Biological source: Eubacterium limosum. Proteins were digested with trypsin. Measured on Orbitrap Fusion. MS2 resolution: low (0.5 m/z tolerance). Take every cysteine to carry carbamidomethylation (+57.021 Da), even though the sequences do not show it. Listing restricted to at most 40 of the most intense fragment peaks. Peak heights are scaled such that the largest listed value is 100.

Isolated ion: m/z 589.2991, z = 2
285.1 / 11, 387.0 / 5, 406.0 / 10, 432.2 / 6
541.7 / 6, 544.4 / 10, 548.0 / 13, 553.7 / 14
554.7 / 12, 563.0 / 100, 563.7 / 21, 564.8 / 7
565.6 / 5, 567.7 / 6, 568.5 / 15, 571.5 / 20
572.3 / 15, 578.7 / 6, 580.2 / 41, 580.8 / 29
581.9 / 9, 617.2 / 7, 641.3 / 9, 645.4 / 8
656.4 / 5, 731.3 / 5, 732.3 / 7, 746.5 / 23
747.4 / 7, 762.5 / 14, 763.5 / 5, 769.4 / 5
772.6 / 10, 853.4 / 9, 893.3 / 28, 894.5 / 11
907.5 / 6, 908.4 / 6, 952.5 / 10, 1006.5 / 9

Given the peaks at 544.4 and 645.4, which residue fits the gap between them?
Peak-to-peak difference 101.0; matches threonine (T), residue mass 101.0.

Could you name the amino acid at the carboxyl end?
K (lysine).

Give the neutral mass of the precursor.
Result 1176.584 Da; calc: (m/z − 1.00728) × 2.

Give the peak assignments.
| m/z | ion |
|---|---|
| 544.4 | y4 |
| 645.4 | y5 |
| 746.5 | y6 |
| 893.3 | y7 |
| 1006.5 | y8 |
| 285.1 | b3 |
| 432.2 | b4 |
| 617.2 | b6-NH3 |
| 580.2 | parent-H2O 2+ |
| 747.4 | y6 iso1 |
| 894.5 | y7 iso1 |

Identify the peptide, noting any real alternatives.
GNLFTTFYSK (firm)

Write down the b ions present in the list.
b3 and b4.

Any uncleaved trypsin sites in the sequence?
The peptide contains none.

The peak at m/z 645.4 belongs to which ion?
m/z 645.4 represents y5, namely the last 5 residues (TFYSK), charge 1+.